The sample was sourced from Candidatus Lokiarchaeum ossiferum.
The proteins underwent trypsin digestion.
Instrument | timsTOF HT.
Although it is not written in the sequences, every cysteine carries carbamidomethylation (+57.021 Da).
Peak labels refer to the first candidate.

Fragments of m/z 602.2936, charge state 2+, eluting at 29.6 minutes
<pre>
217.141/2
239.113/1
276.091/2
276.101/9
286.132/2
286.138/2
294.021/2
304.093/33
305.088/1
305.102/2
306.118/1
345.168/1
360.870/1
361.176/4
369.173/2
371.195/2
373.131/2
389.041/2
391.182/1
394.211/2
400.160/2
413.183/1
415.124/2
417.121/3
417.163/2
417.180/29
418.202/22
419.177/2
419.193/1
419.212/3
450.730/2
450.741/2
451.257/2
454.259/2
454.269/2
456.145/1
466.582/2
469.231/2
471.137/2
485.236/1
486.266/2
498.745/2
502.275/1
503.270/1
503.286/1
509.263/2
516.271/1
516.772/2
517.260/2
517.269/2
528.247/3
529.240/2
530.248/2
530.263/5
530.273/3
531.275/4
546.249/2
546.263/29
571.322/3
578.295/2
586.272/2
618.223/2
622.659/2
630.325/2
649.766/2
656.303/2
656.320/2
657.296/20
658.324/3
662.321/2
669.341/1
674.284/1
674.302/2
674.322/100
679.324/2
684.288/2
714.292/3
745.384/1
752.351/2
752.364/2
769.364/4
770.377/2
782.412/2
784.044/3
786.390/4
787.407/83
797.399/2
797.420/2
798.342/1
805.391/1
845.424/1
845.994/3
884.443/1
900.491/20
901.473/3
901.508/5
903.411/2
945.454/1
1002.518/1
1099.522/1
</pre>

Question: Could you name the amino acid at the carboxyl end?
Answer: Arginine (R).

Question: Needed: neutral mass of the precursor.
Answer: Evaluating 2 × (m/z − 1.00728) gives 1202.573 Da.

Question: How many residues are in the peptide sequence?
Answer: 11 residues.

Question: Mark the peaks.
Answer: y3 +EGR = 361.176; y4 +G = 418.202; y5 +Q = 546.263; y6 +Q = 674.322; y7 +I = 787.407; y7++ = 394.211; y8 +L = 900.491; y8++ = 450.741; y9++ +M = 516.271; b3 +N(+0.98)GM = 304.093; b4 +L = 417.180; b5 +I = 530.263; b6 +Q = 658.324; b7 +Q = 786.390; y5-H2O = 528.247; y5-NH3 = 529.240; y6-H2O = 656.303; y6-NH3 = 657.296; y7-NH3 = 770.377; b4-NH3 = 400.160; b7-NH3 = 769.364; a3 = 276.101; a6 = 630.325; y9++ M+1 = 516.772

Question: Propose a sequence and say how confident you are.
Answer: N(+0.98)GMLIQQGEGR
Confidence: 0.98

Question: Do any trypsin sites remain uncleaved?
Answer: Missed cleavages: none.

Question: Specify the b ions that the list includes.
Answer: b3, b4, b5, b6 and b7.

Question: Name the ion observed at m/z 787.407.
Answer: The ion at m/z 787.407 is y7, corresponding to the last 7 residues (IQQGEGR), charge 1+.

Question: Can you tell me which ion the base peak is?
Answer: mz=674.322; ion=y6; description=the last 6 residues (QQGEGR), charge 1+